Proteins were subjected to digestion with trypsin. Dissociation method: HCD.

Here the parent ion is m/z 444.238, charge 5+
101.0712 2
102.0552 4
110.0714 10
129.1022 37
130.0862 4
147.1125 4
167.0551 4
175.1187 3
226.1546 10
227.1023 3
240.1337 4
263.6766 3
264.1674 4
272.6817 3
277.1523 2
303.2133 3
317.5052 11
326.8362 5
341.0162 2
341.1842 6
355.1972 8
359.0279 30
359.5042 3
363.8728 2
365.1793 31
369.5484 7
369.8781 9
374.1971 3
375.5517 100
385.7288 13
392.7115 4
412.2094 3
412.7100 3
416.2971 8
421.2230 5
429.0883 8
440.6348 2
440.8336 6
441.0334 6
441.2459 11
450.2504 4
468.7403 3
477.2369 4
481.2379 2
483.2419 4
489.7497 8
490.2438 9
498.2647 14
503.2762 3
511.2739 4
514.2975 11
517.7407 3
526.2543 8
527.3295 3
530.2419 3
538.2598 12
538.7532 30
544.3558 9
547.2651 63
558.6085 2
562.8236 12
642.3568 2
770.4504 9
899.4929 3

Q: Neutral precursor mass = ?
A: (m/z − 1.00728) × 5 = 2216.154 Da.

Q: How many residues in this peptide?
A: It has 18 residues.

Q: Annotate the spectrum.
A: y1 = 147.1125, y2 = 303.2133, y3 = 416.2971, y4 = 544.3558, y4(2+) = 272.6817, y6 = 770.4504, y6(2+) = 385.7288, y7 = 899.4929, y7(2+) = 450.2504, y8(2+) = 514.2975, y9(2+) = 562.8236, y9(3+) = 375.5517, b6(2+) = 392.7115, b7(2+) = 421.2230, b8(2+) = 489.7497, b8(3+) = 326.8362, b9(2+) = 547.2651, b9(3+) = 365.1793, b12(3+) = 483.2419, b14(3+) = 558.6085, y1-18 = 129.1022, y1-17 = 130.0862, y4-17 = 527.3295, y4-17(2+) = 264.1674, y7-18(2+) = 441.2459, b3-18(2+) = 226.1546, b7-17(2+) = 412.7100, b8-17(2+) = 481.2379, b9-18(2+) = 538.2598, b9-17(2+) = 538.7532, prec-18(5+) = 440.6348, prec-17(5+) = 440.8336, int. EP = 227.1023, int. DPK = 341.1842, int. PKE = 355.1972, Imm-Q = 101.0712, Imm-E = 102.0552, Imm-H = 110.0714, prec-17(5+) isotope = 441.0334

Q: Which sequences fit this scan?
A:
  RRRGEEGHDPKEPEQLRK [very strong, 99%]

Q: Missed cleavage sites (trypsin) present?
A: missed=5; after R1, R2, R3, K11 and R17.

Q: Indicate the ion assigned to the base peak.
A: m/z 375.5517 is identified as y9(3+), representing the last 9 residues (PKEPEQLRK), charge 3+.

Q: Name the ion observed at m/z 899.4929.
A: The peak at m/z 899.4929 belongs to y7, i.e. the last 7 residues (EPEQLRK), charge 1+.

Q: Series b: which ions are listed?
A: b6, b7, b8, b9, b12 and b14.